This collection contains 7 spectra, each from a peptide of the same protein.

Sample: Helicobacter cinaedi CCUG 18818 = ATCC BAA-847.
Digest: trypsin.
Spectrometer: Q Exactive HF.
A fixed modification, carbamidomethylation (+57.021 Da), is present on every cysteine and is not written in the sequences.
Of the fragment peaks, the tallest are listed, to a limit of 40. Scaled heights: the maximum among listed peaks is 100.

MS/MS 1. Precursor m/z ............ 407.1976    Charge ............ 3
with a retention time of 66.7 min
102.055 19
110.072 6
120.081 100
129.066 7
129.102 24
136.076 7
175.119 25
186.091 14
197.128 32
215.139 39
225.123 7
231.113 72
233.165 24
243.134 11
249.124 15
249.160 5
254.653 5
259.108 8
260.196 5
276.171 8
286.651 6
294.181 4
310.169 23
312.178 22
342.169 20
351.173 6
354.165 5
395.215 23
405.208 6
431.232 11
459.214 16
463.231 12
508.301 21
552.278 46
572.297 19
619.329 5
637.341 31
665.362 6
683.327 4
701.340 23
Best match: EFEIELM[Oxidation]HR
Est. probability: 99%
Labelled peaks: imm(F) 120.081 | EI-CO internal 215.139 | y5-CH4SO 637.341 | y1 175.119 | y3-CH4SO 395.215 | y5 701.340 | y2 312.178 | y4-CH4SO 508.301 | y5-H2O^2+ 342.169 | y4 572.297 | a1 102.055 | y3 459.214 | a2 249.124 | y7-H2O^2+ 463.231 | EI internal 243.134 | b2-H2O 259.108 | EI-H2O internal 225.123 | y5^2+ 351.173 | y4^2+ 286.651 | imm(H) 110.072 | y4-CH4SO^2+ 254.653 | y5-H2O 683.327

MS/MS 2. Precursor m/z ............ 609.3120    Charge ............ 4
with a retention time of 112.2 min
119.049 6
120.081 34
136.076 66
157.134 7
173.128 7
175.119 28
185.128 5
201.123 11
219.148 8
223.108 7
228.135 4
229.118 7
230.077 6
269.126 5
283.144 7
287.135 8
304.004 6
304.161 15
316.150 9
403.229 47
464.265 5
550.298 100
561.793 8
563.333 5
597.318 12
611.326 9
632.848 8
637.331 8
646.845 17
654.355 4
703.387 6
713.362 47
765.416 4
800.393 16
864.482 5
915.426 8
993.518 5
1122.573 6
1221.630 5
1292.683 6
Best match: LSDLAHKVEEVALNDSYFVER
Est. probability: 99%
Labelled peaks: y4 550.298 | imm(Y) 136.076 | y3 403.229 | y5 713.362 | imm(F) 120.081 | y1 175.119 | b12^2+ 646.845 | y6 800.393 | y2 304.161 | b2 201.123 | b11^2+ 611.326 | b3 316.150 | b6 637.331 | y7 915.426 | y2-NH3 287.135 | b10^2+ 561.793 | LA-CO internal 157.134 | a2 173.128 | DL internal 229.118 | b13^2+ 703.387 | b12 1292.683 | ND internal 230.077 | b10 1122.573 | LA internal 185.128 | LN internal 228.135

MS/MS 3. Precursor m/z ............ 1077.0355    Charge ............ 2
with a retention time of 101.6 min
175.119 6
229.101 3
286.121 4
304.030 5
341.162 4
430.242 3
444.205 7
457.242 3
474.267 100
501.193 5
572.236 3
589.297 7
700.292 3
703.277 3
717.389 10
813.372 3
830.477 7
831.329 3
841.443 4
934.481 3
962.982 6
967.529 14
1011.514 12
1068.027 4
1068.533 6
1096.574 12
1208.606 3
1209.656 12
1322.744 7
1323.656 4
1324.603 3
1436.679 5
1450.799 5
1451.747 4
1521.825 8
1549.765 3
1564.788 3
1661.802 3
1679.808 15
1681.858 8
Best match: MPGWCAQLLEHIKDPTTR
Est. probability: 99%
Labelled peaks: y4 474.267 | b14 1679.808 | y8 967.529 | y9 1096.574 | y10 1209.656 | y17^2+ 1011.514 | y6 717.389 | y13 1521.825 | y14 1681.858 | y11 1322.744 | y5 589.297 | y7 830.477 | y1 175.119 | y16^2+ 962.982 | precursor-NH3^2+ 1068.533 | PGWC internal 501.193 | y12 1450.799 | b12 1436.679 | PGW internal 341.162 | b3 286.121 | precursor-H2O^2+ 1068.027 | y14^2+ 841.443 | y15^2+ 934.481 | b2 229.101 | y4-NH3 457.242 | PGWCAQ internal 700.292 | b7 831.329 | b13 1564.788 | b14-H2O 1661.802 | b6 703.277

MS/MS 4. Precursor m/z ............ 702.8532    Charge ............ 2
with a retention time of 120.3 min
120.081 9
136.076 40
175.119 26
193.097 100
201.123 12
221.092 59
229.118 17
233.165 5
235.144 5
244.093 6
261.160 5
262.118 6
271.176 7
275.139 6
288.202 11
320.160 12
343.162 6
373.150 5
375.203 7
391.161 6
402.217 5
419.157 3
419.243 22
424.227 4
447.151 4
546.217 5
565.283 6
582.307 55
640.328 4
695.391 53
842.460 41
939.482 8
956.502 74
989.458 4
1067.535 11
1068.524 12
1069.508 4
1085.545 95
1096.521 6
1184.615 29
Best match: GYVENFLYMLR
Est. probability: 99%
Labelled peaks: a2 193.097 | y8 1085.545 | y7 956.502 | b2 221.092 | y4 582.307 | y5 695.391 | y6 842.460 | imm(Y) 136.076 | y9 1184.615 | y1 175.119 | y3 419.243 | VE internal 229.118 | y8-NH3 1068.524 | b3 320.160 | VE-CO internal 201.123 | y8-H2O 1067.535 | y2 288.202 | imm(F) 120.081 | y7-NH3 939.482 | y2-NH3 271.176 | NFL internal 375.203 | y4-NH3 565.283 | VEN internal 343.162 | EN internal 244.093 | NF internal 262.118 | ENF internal 391.161 | b5-NH3 546.217 | y3-NH3 402.217 | FL-CO internal 233.165 | FL internal 261.160 | ENF-H2O internal 373.150

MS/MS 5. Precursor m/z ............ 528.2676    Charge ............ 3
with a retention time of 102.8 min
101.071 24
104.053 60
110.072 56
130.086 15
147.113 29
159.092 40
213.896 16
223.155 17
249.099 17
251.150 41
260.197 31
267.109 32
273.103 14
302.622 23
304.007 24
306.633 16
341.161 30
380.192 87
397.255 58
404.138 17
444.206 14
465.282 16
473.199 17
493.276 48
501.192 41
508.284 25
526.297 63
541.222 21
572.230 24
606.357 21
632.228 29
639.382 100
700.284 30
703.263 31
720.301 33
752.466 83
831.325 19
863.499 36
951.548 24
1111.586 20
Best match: MPGWCAQLLEHIK
Est. probability: 99%
Labelled peaks: y5 639.382 | LEH internal 380.192 | y6 752.466 | y4 526.297 | imm(M) 104.053 | y3 397.255 | imm(H) 110.072 | LLEH internal 493.276 | HI internal 251.150 | PGWC internal 501.192 | imm(W) 159.092 | y7-NH3 863.499 | EH internal 267.109 | b6 703.263 | y2 260.197 | PGWCAQ internal 700.284 | PGW internal 341.161 | y1 147.113 | b5 632.228 | y4-H2O 508.284 | imm(Q) 101.071 | PGWCA internal 572.230 | y8 951.548 | y9 1111.586 | b7 831.325 | HI-CO internal 223.155 | GWC internal 404.138 | EH-H2O internal 249.099 | y1-NH3 130.086

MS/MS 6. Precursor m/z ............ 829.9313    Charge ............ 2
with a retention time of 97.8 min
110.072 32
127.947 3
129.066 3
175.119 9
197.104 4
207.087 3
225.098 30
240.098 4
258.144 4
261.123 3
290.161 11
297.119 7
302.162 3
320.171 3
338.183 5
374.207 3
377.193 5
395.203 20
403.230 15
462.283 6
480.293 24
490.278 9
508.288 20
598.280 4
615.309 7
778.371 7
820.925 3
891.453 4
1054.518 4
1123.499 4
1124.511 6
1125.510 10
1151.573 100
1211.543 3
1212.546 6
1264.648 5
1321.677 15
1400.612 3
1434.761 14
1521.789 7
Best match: HSLGIPYIYPDVER
Est. probability: 99%
Labelled peaks: y9 1151.573 | imm(H) 110.072 | b2 225.098 | a5 480.293 | b4 395.203 | b5 508.288 | y3 403.230 | y11 1321.677 | y12 1434.761 | b5-H2O 490.278 | y1 175.119 | y13 1521.789 | y5 615.309 | y6 778.371 | b3 338.183 | y10 1264.648 | b4-H2O 377.193 | y5-NH3 598.280 | y8 1054.518 | a2 197.104 | SLG internal 258.144 | y7 891.453 | IPY internal 374.207 | PY internal 261.123 | b3-H2O 320.171 | precursor-H2O^2+ 820.925 | b2-H2O 207.087

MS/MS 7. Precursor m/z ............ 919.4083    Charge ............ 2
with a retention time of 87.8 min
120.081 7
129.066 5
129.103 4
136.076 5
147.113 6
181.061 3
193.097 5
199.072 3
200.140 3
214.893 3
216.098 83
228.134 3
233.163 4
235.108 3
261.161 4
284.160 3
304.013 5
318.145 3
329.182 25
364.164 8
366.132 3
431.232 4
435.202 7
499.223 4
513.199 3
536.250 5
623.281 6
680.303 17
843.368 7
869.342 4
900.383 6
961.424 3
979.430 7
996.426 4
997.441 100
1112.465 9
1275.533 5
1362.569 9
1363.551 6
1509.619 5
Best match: TNIFSYDPGYGSTAGCK
Est. probability: 99%
Labelled peaks: y10 997.441 | b2 216.098 | b3 329.182 | y7 680.303 | y11 1112.465 | y13 1362.569 | y3 364.164 | y4 435.202 | y10-H2O 979.430 | imm(F) 120.081 | y8 843.368 | y9 900.383 | y6 623.281 | y1 147.113 | y5 536.250 | AG internal 129.066 | imm(Y) 136.076 | y14 1509.619 | y12 1275.533 | y10^2+ 499.223 | IF internal 261.161 | y1-H2O 129.103 | IF-CO internal 233.163 | PGY internal 318.145 | NI internal 228.134 | b2-NH3 199.072 | SYD internal 366.132 | NI-CO internal 200.140 | FS internal 235.108 | FSYD internal 513.199

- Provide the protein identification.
  Citrate synthase (gltA, A0AAI8ML63).

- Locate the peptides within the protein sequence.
  TNIFSYDPGYGSTAGCK (38-54), EFEIELMHR (104-112), HSLGIPYIYPDVER (180-193), GYVENFLYMLR (194-204), LSDLAHKVEEVALNDSYFVER (346-366), MPGWCAQLLEHIK (399-411), MPGWCAQLLEHIKDPTTR (399-416).

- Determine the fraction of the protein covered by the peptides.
  The coverage comes to 90 of 427 residues, or 21%.